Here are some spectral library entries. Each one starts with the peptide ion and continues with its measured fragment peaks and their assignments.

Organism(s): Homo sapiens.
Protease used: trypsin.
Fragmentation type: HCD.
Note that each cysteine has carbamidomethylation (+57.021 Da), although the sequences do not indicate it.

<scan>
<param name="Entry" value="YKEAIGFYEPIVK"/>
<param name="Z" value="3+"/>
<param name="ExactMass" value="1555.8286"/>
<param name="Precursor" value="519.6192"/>
<masses>119.050 120.081 129.103 130.087 136.076 147.113 177.103 183.150 201.088 205.098 211.145 228.171 228.664 246.182 265.119 280.658 283.145 289.172 292.166 293.114 294.183 299.063 310.213 311.140 314.173 317.684 340.193 357.178 359.266 371.192 374.717 390.167 391.216 393.251 414.200 416.227 442.267 448.252 456.319 470.264 489.273 492.247 499.290 503.250 527.283 549.269 567.352 577.336 585.363 594.297 602.321 605.330 634.358 644.341 662.353 674.354 696.337 697.330 707.373 748.426 809.421 895.496 952.517 972.485</masses>
<heights>3.5 66.2 16.5 6.1 65.6 11.0 22.3 12.6 4.1 5.2 19.2 4.6 3.9 26.6 13.8 4.5 9.4 12.7 8.1 17.4 4.4 5.6 15.3 3.2 3.0 3.6 3.6 8.3 3.6 3.0 6.3 6.1 9.8 4.3 3.6 3.3 3.0 3.1 100.0 4.4 3.3 12.1 3.3 4.7 4.5 7.6 24.8 4.4 29.6 4.5 5.5 7.7 3.7 3.5 21.0 3.2 9.9 3.0 5.1 79.5 16.5 9.1 20.0 3.2</heights>
<ion>"" "Imm-F" "y1-H2O" "y1-NH3" "Imm-Y" "y1" "internal GF-CO" "internal PI-CO" "internal EA" "internal GF" "internal PI" "y2-H2O" "y4++" "y2" "internal YE-CO" "" "internal FY-CO" "" "b2" "internal YE" "" "" "internal PIV" "internal FY" "internal EAI" "" "" "" "y3" "internal EAIG" "y6++" "internal YEP" "" "" "" "" "internal KEAI" "y7++" "y4" "" "" "b4" "" "internal YEPI" "" "" "y5-H2O" "a5" "y5" "" "" "b5" "a6" "b6-H2O" "b6" "" "" "" "" "y6" "b7" "y7" "y8" "b8"</ion>
</scan>
Estimated probability: 0.99

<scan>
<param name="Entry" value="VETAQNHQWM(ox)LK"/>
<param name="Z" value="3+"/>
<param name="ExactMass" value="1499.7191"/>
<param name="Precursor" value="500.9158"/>
<masses>110.072 120.081 129.103 130.066 130.087 145.098 147.113 173.093 175.119 183.114 187.145 196.145 197.130 201.124 213.088 214.156 224.141 229.119 242.151 260.198 305.676 306.176 343.235 379.713 402.248 407.235 422.240 473.284 486.744 490.776 491.275 509.255 510.260 529.317 541.766 542.259 550.773 554.291 586.290 593.314 596.304 604.814 610.347 628.304 636.813 651.320 651.822 660.330 663.289 669.336 680.315 683.321 685.338 692.330 701.335 704.351 721.373 757.417 758.414 794.436 858.439 908.477 972.479 1126.492</masses>
<heights>14.9 8.7 18.3 6.7 12.2 13.5 20.5 8.6 11.8 6.9 6.6 11.8 3.8 100.0 6.8 8.8 9.5 49.3 6.4 15.9 10.0 12.5 8.9 3.8 9.7 8.1 8.5 26.7 6.7 18.1 75.0 6.6 15.6 9.8 12.9 18.6 9.4 3.9 20.9 21.8 9.8 46.4 18.2 15.6 87.3 5.7 10.4 16.5 3.9 14.7 7.3 14.4 7.2 34.6 35.5 3.8 9.1 17.4 26.9 8.7 13.4 10.0 16.4 5.1</heights>
<ion>"Imm-H" "" "y1-H2O" "" "y1-NH3" "internal TA-CO" "y1" "internal TA" "" "" "" "" "" "a2" "" "" "" "b2" "" "y2" "" "" "y3-CH4SO" "" "" "y3" "" "" "y7++" "" "" "" "" "y4-CH4SO" "" "y8-NH3++" "y8++" "y9-CH4SO++" "y9++" "y4" "" "y10-CH4SO++" "" "y10-NH3++" "y10++" "" "" "" "" "y11-CH4SO++" "" "" "" "y11-H2O++" "y11++" "y5-NH3" "y5" "" "" "y6-CH4SO" "y6" "y7-CH4SO" "y7" ""</ion>
</scan>
Estimated probability: 0.99

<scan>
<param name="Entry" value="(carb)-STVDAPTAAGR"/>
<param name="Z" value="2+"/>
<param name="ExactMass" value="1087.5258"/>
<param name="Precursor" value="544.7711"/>
<masses>129.102 130.050 137.117 143.081 145.061 147.113 155.127 171.076 173.129 175.119 181.061 185.127 189.087 196.072 199.071 201.123 204.134 214.082 215.103 216.098 227.066 232.093 232.140 238.082 242.150 256.093 267.145 274.103 285.156 286.167 286.661 298.140 303.203 313.151 313.186 316.150 331.161 333.177 341.218 345.140 367.161 397.135 398.241 402.271 403.183 410.167 414.162 426.270 446.188 470.747 475.262 497.307 501.340 526.227 527.319 572.315 584.339 643.352 655.376 742.409 758.379 813.446 857.448 870.468</masses>
<heights>7.3 5.0 5.8 12.8 6.5 8.9 9.9 7.1 10.2 5.0 7.0 9.5 8.9 17.4 9.9 5.9 36.1 55.9 5.2 7.7 5.7 17.2 6.3 8.8 69.7 25.0 8.0 29.8 8.6 5.4 10.7 6.1 51.1 21.0 5.8 11.2 10.4 6.5 22.9 11.5 7.1 5.6 7.8 18.8 7.5 11.6 5.6 6.3 9.9 5.1 5.7 7.7 33.3 16.3 6.4 90.1 24.8 38.7 18.3 37.3 100.0 6.5 15.0 5.4</heights>
<ion>"" "" "" "" "" "" "" "" "" "y1" "" "" "" "" "" "" "" "b2-H2O" "" "" "" "b2" "y2" "" "" "" "" "" "" "" "y6++" "internal TVD-H2O" "" "b3-H2O" "" "internal TVD" "b3" "" "" "" "" "" "" "" "" "" "" "" "b4" "y10-H2O++" "y5" "" "" "" "" "y6" "" "y7" "" "" "y8" "" "y9" ""</ion>
</scan>
Estimated probability: 0.99

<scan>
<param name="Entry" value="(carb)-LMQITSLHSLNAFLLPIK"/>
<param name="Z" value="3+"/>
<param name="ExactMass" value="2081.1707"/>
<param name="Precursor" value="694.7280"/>
<masses>120.081 129.102 130.086 147.112 149.074 157.097 169.133 173.128 183.149 197.128 201.123 211.143 214.155 217.136 242.149 245.131 260.106 260.196 284.159 288.136 305.162 357.248 373.189 394.308 412.318 416.195 430.330 439.230 448.340 470.332 552.310 561.370 579.380 583.414 593.018 597.391 615.402 617.862 626.871 663.349 677.371 726.930 730.482 768.443 777.454 801.525 824.419 833.990 889.018 889.510 896.495 898.022 915.564 937.510 963.542 1028.643 1048.525 1084.574 1115.674 1197.652 1252.736 1308.697 1310.746 1569.821</masses>
<heights>6.0 22.6 3.3 9.8 3.1 16.6 10.2 2.6 7.7 3.0 2.2 7.2 3.0 9.1 3.3 4.0 15.1 2.3 2.8 8.4 4.0 43.6 6.6 4.8 5.6 6.4 9.9 2.8 7.8 9.8 2.4 10.8 21.8 4.1 2.2 42.9 100.0 2.1 11.3 2.6 2.2 4.4 4.2 3.1 11.8 4.5 2.5 11.2 4.6 9.6 4.4 7.4 6.4 2.9 7.2 4.2 2.1 6.0 12.7 6.8 9.8 2.7 2.9 2.2</heights>
<ion>"Imm-F" "a1" "y1-NH3" "y1" "" "b1" "" "internal SL-CO" "internal LP-CO" "" "internal SL" "internal LP" "internal QI-CO" "" "internal QI" "" "internal MQ" "y2" "" "b2" "" "y3" "internal MQI" "" "" "b3" "" "internal TSLH" "" "y4" "" "" "" "y5" "" "" "" "y11-H2O++" "y11++" "" "" "y13++" "y6" "y14-H2O++" "y14++" "y7" "" "y15++" "y16-H2O++" "y16-NH3++" "" "y16++" "y8" "" "y17++" "y9" "" "" "y10" "" "y11" "" "" ""</ion>
</scan>
Estimated probability: 0.99